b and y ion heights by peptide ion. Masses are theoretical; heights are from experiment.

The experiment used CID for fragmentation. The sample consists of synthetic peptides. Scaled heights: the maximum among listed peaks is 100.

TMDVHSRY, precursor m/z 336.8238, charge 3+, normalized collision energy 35
233.095 = 7 b2
281.640 = 17 y4 2+
292.628 = 3 b5 2+
331.174 = 7 y5 2+
348.122 = 7 b3
388.688 = 100 y6 2+
414.195 = 1 b7 2+
425.214 = 10 y3
447.191 = 2 b4
454.208 = 74 y7 2+
562.273 = 2 y4

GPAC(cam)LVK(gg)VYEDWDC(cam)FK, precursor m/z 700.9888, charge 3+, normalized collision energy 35
226.119 = 6 b3
227.610 = 2 y3 2+
285.123 = 1 y4 2+
294.181 = 8 y2
378.163 = 3 y5 2+
386.149 = 12 b4
420.723 = 6 b7 2+
435.676 = 4 y6 2+
454.212 = 28 y3
470.258 = 7 b8 2+
499.233 = 25 b5
500.197 = 10 y7 2+
551.789 = 8 b9 2+
569.239 = 45 y4
581.729 = 44 y8 2+
598.302 = 86 b6
616.311 = 19 b10 2+
631.263 = 14 y9 2+
673.824 = 25 b11 2+
752.332 = 57 y10 2+
755.318 = 57 y5
766.864 = 4 b12 2+
801.867 = 40 y11 2+
824.377 = 8 b13 2+
840.440 = 35 b7
858.409 = 29 y12 2+
870.345 = 100 y6
904.393 = 4 b14 2+
938.424 = 63 y13 2+
939.508 = 70 b8
973.942 = 69 y14 2+
977.927 = 5 b15 2+
999.388 = 96 y7
1102.571 = 8 b9
1162.451 = 62 y8
1231.614 = 2 b10
1261.519 = 15 y9
1346.641 = 2 b11
1503.657 = 1 y10

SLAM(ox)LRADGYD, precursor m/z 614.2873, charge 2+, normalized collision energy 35
201.123 = 5 b2
272.160 = 5 b3
297.108 = 8 y2
354.130 = 6 y3
405.193 = 4 y7 2+
419.196 = 6 b4
437.726 = 2 b8 2+
466.237 = 9 b9 2+
469.157 = 7 y4
478.711 = 2 y8 2+
514.229 = 34 y9 2+
532.280 = 25 b5
540.194 = 15 y5
547.769 = 100 b10 2+
570.771 = 8 y10 2+
688.381 = 16 b6
696.295 = 22 y6
759.418 = 13 b7
809.379 = 15 y7
874.445 = 20 b8
931.467 = 21 b9
956.414 = 11 y8
1027.451 = 26 y9
1094.530 = 8 b10

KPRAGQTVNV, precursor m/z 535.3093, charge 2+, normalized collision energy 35
226.155 = 4 b2
232.129 = 25 y2
331.198 = 2 y3
370.214 = 5 b7 2+
382.256 = 5 b3
419.748 = 69 b8 2+
432.245 = 2 y4
453.293 = 4 b4
471.262 = 12 y9 2+
476.770 = 100 b9 2+
510.315 = 4 b5
638.373 = 12 b6
688.362 = 2 y7
739.421 = 6 b7
838.489 = 65 b8
844.464 = 7 y8
941.516 = 16 y9
952.532 = 1 b9

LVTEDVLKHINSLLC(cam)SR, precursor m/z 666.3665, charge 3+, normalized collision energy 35
213.160 = 4 b2
314.207 = 2 b3
422.182 = 3 y3
425.216 = 2 y7 2+
481.758 = 2 y8 2+
518.295 = 3 b9 2+
535.266 = 9 y4
550.287 = 8 y9 2+
558.277 = 5 b5
574.837 = 8 b10 2+
614.335 = 6 y10 2+
631.859 = 6 b11 2+
648.350 = 11 y5
657.345 = 7 b6
720.411 = 10 y12 2+
731.917 = 3 b13 2+
735.382 = 9 y6
770.429 = 2 b7
777.925 = 17 y13 2+
788.459 = 2 b14 2+
842.446 = 15 y14 2+
849.425 = 19 y7
892.970 = 100 y15 2+
898.524 = 5 b8
942.504 = 4 y16 2+
962.509 = 4 y8
1099.568 = 5 y9

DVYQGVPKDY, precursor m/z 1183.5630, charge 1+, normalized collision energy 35
425.203 = 3 y3
506.225 = 2 b4
522.256 = 100 y4
563.246 = 12 b5
621.324 = 3 y5
662.314 = 14 b6
678.346 = 10 y6
806.404 = 2 y7
887.462 = 2 b8
969.468 = 13 y8
1002.489 = 33 b9
1068.536 = 16 y9

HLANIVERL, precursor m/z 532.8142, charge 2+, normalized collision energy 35
251.150 = 49 b2
288.203 = 4 y2
322.187 = 3 b3
417.246 = 4 y3
436.230 = 3 b4
467.267 = 25 b8 2+
516.314 = 13 y4
549.314 = 5 b5
629.398 = 6 y5
648.383 = 3 b6
743.441 = 17 y6
777.425 = 3 b7
814.478 = 100 y7
927.562 = 18 y8

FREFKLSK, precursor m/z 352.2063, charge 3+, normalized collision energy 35
147.113 = 7 y1
217.113 = 2 b3 2+
234.145 = 10 y2
304.177 = 12 b2
311.700 = 100 y5 2+
347.229 = 10 y3
411.237 = 27 b6 2+
433.219 = 50 b3
454.753 = 13 b7 2+
475.324 = 5 y4
580.288 = 17 b4
708.383 = 5 b5

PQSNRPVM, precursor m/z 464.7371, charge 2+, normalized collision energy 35
150.058 = 3 y1
226.119 = 34 b2
249.127 = 3 y2
292.151 = 2 b5 2+
313.151 = 9 b3
340.677 = 6 b6 2+
346.180 = 7 y3
390.212 = 46 b7 2+
416.211 = 8 y7 2+
427.194 = 2 b4
502.281 = 4 y4
583.295 = 14 b5
616.324 = 10 y5
703.356 = 100 y6
779.416 = 6 b7
831.414 = 16 y7

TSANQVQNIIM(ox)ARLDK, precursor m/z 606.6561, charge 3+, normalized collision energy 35
189.087 = 3 b2
374.167 = 2 b4
375.224 = 2 y3
431.744 = 2 y7 2+
488.286 = 1 y8 2+
502.226 = 3 b5
545.308 = 6 y9 2+
658.871 = 31 y11 2+
722.901 = 12 y12 2+
749.397 = 3 y6
778.914 = 2 b14 2+
779.922 = 54 y13 2+
815.441 = 100 y14 2+
836.428 = 2 b15 2+
858.957 = 12 y15 2+
862.482 = 2 y7

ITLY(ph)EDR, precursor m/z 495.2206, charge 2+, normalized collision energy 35
175.119 = 4 y1
215.139 = 23 b2
290.146 = 6 y2
388.155 = 40 y5 2+
419.188 = 7 y3
438.679 = 23 y6 2+
571.253 = 5 b4
662.218 = 28 y4
700.295 = 4 b5
775.302 = 100 y5
815.322 = 6 b6
876.350 = 20 y6

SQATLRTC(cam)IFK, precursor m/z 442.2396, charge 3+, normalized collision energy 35
216.098 = 11 b2
287.135 = 1 b3
407.265 = 2 y3
412.726 = 1 y6 2+
469.268 = 1 y7 2+
519.792 = 10 y8 2+
555.310 = 100 y9 2+
619.340 = 2 y10 2+

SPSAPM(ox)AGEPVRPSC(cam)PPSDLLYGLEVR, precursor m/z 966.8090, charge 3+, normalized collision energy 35
343.161 = 3 b4
516.314 = 1 y4
573.336 = 4 y5
582.817 = 3 y10 2+
598.790 = 2 b12 2+
658.286 = 3 b7
679.869 = 10 y12 2+
736.399 = 6 y6
759.885 = 2 y13 2+
770.848 = 2 b15 2+
803.401 = 3 y14 2+
819.374 = 1 b16 2+
844.351 = 7 b9
849.483 = 4 y7
851.927 = 6 y15 2+
867.901 = 5 b17 2+
911.417 = 3 b18 2+
929.978 = 8 y16 2+
941.403 = 2 b10
962.567 = 2 y8
1028.038 = 38 y18 2+
1040.472 = 2 b11
1077.594 = 1 y9
1082.014 = 3 b21 2+
1092.560 = 7 y19 2+
1121.070 = 27 y20 2+
1156.589 = 13 y21 2+
1163.546 = 15 b22 2+
1164.626 = 11 y10
1192.057 = 2 b23 2+
1196.573 = 3 b12
1230.107 = 4 y22 2+
1248.599 = 3 b24 2+
1261.679 = 4 y11
1278.633 = 100 y23 2+
1313.120 = 4 b25 2+
1314.151 = 10 y24 2+
1357.667 = 9 y25 2+
1358.731 = 12 y12
1540.688 = 2 b15
1702.847 = 2 y15

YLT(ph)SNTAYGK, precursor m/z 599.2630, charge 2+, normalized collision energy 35
204.134 = 15 y2
270.145 = 3 y5 2+
277.155 = 35 b2
327.166 = 4 y6 2+
367.198 = 29 y3
438.235 = 15 y4
458.169 = 32 b3
461.189 = 3 y8 2+
517.731 = 10 y9 2+
539.282 = 22 y5
545.201 = 9 b4
653.325 = 24 y6
659.244 = 4 b5
740.357 = 51 y7
760.291 = 4 b6
831.328 = 2 b7
921.371 = 100 y8
994.392 = 4 b8
1034.455 = 7 y9
1051.413 = 2 b9